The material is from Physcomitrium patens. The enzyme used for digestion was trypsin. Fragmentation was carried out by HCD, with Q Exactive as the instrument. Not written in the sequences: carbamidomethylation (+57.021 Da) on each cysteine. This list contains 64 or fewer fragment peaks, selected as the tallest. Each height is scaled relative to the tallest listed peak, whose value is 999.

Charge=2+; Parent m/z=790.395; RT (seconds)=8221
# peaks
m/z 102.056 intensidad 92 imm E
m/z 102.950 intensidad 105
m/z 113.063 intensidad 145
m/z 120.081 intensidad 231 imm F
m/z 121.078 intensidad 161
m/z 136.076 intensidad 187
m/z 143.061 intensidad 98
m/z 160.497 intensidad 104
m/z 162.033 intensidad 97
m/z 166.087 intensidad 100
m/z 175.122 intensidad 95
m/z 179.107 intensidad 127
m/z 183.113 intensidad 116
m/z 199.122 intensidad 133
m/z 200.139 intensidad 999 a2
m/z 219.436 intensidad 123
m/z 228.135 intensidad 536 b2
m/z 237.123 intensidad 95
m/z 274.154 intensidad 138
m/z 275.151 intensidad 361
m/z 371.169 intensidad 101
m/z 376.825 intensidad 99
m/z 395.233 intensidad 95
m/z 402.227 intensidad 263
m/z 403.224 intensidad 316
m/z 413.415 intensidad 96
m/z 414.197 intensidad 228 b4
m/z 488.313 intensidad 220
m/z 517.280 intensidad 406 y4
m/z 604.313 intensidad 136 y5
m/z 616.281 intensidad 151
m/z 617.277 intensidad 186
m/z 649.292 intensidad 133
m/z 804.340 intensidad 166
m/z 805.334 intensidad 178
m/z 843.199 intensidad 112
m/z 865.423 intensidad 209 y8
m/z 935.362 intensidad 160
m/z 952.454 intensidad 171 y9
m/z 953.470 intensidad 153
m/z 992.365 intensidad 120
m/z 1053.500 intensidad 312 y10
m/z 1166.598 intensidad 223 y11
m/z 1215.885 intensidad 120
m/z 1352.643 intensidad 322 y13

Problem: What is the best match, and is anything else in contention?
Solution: {"NIGEITSGGFSPCLK": "99%"}